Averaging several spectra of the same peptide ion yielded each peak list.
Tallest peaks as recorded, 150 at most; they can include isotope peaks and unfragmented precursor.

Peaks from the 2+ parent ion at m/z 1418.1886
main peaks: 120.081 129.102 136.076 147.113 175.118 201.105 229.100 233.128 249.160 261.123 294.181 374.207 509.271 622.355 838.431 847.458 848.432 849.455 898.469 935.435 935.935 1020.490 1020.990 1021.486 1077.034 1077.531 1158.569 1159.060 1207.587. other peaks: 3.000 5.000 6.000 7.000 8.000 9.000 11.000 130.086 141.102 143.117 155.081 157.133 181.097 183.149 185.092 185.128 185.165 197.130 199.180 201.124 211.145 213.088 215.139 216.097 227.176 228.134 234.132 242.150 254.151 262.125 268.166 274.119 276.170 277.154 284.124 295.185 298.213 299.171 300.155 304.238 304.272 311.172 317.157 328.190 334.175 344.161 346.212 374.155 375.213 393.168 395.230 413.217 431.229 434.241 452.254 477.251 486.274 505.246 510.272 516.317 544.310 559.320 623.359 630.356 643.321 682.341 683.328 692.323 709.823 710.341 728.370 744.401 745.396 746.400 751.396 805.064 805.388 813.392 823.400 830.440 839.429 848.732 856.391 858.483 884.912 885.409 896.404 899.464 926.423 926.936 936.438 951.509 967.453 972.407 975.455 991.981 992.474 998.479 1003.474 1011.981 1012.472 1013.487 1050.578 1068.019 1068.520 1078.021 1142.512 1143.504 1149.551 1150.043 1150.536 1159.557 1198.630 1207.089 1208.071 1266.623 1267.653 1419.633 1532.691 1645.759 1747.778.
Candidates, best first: {"FKM(+15.99)PYIGLTGSYRYEDFELGGTFK": "secure, 99%"}
Modifications: oxidation on M3 | Bonds covered: 18 of 23 | From protein: Protease 7 (ompT, P09169) | Position in protein: 196-219 | Stretches of unproven order: F1-K2, S11-E15
Matched peaks: [(147.113, "y1"), (294.181, "y2"), (395.230, "y3"), (452.254, "y4"), (509.271, "y5"), (622.355, "y6"), (751.396, "y7"), (898.469, "y8"), (1013.487, "y9"), (856.391, "y14++"), (884.912, "y15++"), (935.435, "y16++"), (991.981, "y17++"), (1020.490, "y18++"), (1077.034, "y19++"), (1158.569, "y20++"), (1207.089, "y21++"), (276.170, "b2"), (683.328, "b5"), (129.102, "y1-H2O"), (130.086, "y1-NH3"), (277.154, "y2-NH3"), (434.241, "y4-H2O"), (926.423, "y16-H2O++"), (926.936, "y16-NH3++"), (1011.981, "y18-NH3++"), (1068.019, "y19-H2O++"), (1149.551, "y20-H2O++"), (838.431, "b14-H2O++"), (197.130, "internal LT-H2O"), (215.139, "internal LT"), (216.097, "internal GGT"), (228.134, "internal LGG"), (233.128, "internal PY-CO"), (261.123, "internal PY"), (300.155, "internal ELG"), (334.175, "internal YIG"), (374.207, "internal PYI"), (431.229, "internal PYIG"), (544.310, "internal PYIGL"), (120.081, "immonium F"), (136.076, "immonium Y"), (234.132, "internal PY-CO iso1"), (262.125, "internal PY iso1"), (295.185, "y2 iso1"), (375.213, "internal PYI iso1"), (510.272, "y5 iso1"), (623.359, "y6 iso1"), (885.409, "y15++ iso1"), (899.464, "y8 iso1"), (935.935, "y16++ iso1"), (936.438, "y16++ iso2"), (992.474, "y17++ iso1"), (1012.472, "y18-NH3++ iso1"), (1020.990, "y18++ iso1"), (1021.486, "y18++ iso2"), (1068.520, "y19-H2O++ iso1"), (1077.531, "y19++ iso1"), (1078.021, "y19++ iso2"), (1150.043, "y20-H2O++ iso1"), (1150.536, "y20-H2O++ iso2"), (1159.060, "y20++ iso1"), (1159.557, "y20++ iso2"), (1207.587, "y21++ iso1"), (1208.071, "y21++ iso2")]

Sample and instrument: Source species: Escherichia coli. Fragmentation used: HCD.